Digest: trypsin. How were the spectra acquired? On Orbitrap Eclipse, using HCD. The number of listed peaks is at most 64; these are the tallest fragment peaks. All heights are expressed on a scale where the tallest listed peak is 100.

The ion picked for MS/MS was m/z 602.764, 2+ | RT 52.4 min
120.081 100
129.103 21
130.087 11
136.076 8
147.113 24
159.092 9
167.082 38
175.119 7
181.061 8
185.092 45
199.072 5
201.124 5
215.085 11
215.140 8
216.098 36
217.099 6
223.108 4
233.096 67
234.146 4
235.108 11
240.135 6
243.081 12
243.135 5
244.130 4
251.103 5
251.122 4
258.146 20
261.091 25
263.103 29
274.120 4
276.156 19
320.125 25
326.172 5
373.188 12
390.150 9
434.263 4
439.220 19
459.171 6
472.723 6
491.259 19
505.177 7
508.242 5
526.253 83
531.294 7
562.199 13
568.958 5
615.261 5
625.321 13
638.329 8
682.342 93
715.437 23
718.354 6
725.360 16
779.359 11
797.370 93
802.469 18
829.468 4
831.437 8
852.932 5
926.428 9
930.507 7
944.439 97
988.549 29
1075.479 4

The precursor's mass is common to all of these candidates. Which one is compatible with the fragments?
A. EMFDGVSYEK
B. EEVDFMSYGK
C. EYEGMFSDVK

A - EMFDGVSYEK.

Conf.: 99%
Annotated peaks:
imm(F) 120.081
y8 944.439
y6 682.342
y7 797.370
y4 526.253
a2 233.096
internal FD 263.103
b2 261.091
internal FDG 320.125
y1 147.113
y1-H2O 129.103
y2-H2O 258.146
y3 439.220
y2 276.156
y5 625.321
b5-H2O 562.199
b2-H2O 243.081
internal FD-CO 235.108
y1-NH3 130.087
y7-H2O 779.359
y8-H2O 926.428
b3-H2O 390.150
imm(Y) 136.076
b4-H2O 505.177
y8++ 472.723
internal SY 251.103
y4-H2O 508.242
internal GVS 244.130
internal SY-CO 223.108
y9 1075.479